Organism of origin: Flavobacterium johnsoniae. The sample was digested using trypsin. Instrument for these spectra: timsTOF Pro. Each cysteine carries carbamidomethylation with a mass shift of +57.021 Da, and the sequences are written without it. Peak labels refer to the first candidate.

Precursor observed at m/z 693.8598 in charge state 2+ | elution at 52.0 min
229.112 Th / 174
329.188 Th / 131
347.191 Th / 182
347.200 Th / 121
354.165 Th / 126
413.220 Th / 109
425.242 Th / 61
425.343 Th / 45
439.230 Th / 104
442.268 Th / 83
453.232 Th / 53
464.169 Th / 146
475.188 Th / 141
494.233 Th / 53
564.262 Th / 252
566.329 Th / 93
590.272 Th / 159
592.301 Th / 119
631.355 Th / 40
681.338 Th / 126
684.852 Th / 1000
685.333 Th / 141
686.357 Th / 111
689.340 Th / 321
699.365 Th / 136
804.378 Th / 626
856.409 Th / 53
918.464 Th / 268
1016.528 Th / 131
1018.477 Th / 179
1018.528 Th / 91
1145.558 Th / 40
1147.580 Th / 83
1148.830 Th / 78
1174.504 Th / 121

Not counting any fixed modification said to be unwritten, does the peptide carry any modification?
None.

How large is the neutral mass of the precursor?
1385.705 Da, i.e. (m/z − 1.00728) × 2.

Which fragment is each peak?
* 347.191 = y3 +EAK
* 590.272 = y5 +NE
* 689.340 = y6 +V
* 804.378 = y7 +D
* 1016.528 = y9 +VL
* 1145.558 = y10 +E
* 329.188 = y3-H2O
* 354.165 = b3-NH3
* 453.232 = b4-NH3
* 681.338 = b6-NH3
* 684.852 = p-H2O++
* 685.333 = p-NH3++

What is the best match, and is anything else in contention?
QLEVLDVNEEAK
Match probability: 0.99
Competing matches: none

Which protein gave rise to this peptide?
Ppx/GppA phosphatase family protein (SAMN05444388_10119, A0A1M5FMY7), residues 135 to 146.

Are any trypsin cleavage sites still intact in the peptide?
No.

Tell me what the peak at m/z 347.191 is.
Ion: y3. m/z: 347.191. Corresponds to the last 3 residues (EAK), charge 1+.

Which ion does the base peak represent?
The annotation at m/z 684.852 is p-H2O++, which stands for the whole peptide after loss of water.